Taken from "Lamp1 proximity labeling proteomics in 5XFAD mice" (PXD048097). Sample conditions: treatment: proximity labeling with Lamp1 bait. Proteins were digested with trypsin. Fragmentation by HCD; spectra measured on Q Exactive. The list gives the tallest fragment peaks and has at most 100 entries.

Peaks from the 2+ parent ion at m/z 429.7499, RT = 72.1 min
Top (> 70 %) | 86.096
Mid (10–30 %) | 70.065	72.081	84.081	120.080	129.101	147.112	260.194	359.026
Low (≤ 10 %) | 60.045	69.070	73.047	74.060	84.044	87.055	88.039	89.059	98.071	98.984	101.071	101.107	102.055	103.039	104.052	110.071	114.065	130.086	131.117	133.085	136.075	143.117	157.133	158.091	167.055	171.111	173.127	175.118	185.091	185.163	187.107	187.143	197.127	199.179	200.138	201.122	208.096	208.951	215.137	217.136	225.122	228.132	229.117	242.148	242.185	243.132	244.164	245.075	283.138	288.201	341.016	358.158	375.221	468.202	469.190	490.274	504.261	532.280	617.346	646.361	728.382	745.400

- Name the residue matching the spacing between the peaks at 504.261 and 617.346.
  The step is 113.085; leucine or isoleucine (L/I) has residue mass 113.084 and matches it.

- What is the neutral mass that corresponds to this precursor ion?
  Result 857.485 Da; calc: (m/z − 1.00728) × 2.

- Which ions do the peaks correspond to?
  147.112 (y1 +K) | 260.194 (y2 +I) | 375.221 (y3 +D) | 504.261 (y4 +E) | 617.346 (y5 +L) | 745.400 (y6 +Q) | 242.148 (b2 +IQ) | 129.101 (y1-H2O) | 130.086 (y1-NH3) | 242.185 (y2-H2O) | 728.382 (y6-NH3) | 225.122 (b2-NH3) | 358.158 (internal LED) | 84.044 (immonium E-H2O) | 84.081 (immonium K-NH3) | 86.096 (immonium L/I) | 88.039 (immonium D) | 101.071 (immonium Q) | 101.107 (immonium K) | 102.055 (immonium E)

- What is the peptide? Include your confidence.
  {"IQLEDIK": "highly likely", "LQIEDLK": "less likely"}
The I/L forms fit the peaks equally well.

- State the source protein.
  Vacuolar protein sorting-associated protein 11 homolog (Vps11, Q91W86), residues 518 to 524 (not unique: other genes encoding it, 1).

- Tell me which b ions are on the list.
  b2.

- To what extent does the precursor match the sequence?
  That is an error of -0.7 ppm, since the calculated m/z is 429.7502.